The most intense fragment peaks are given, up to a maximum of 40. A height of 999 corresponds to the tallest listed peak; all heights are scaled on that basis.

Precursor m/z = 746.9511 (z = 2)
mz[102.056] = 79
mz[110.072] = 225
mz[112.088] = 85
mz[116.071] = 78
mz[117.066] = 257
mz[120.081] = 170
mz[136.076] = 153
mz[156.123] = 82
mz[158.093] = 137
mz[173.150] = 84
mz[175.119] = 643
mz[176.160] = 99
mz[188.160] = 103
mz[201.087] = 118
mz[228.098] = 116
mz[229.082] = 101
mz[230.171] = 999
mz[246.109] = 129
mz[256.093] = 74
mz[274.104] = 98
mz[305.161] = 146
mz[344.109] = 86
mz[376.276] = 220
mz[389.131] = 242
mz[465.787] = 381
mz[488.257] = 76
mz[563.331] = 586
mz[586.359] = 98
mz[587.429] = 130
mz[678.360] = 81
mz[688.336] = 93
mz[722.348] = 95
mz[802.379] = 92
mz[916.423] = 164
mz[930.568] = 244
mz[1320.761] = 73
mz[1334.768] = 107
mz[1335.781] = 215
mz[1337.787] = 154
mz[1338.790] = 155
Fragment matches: y_1 +R (175.119), y_4 +LQF (563.331), y_5 +D (678.360), b_1 +(+229.16)-K(+229.16) (587.429), b_4 +VED (930.568), b_4^2 (465.787), b_6^2 +LQ (586.359), y_1-17 (158.093), y_2-17 (305.161), immonium E (102.056), immonium R-17 (112.088), immonium F (120.081), tag ion (230.171)
Sequences that fit:
1. (+229.16)-K(+229.16)VEDLQFR (confident)
Calculated mass: 1491.8815 Da; Precursor error: +4.1 ppm; Share of listed intensity explained: 52%; Bond coverage: 5 of 7; Measured neutral mass: 1491.888 Da; Stretches of unproven order: V2-E3, L5-Q6

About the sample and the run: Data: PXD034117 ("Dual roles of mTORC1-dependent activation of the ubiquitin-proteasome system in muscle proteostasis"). Species sampled: Mus musculus. Recorded for this sample: material: skeletal muscle. Digestion protease: trypsin. The experiment used Q Exactive HF as its mass spectrometer.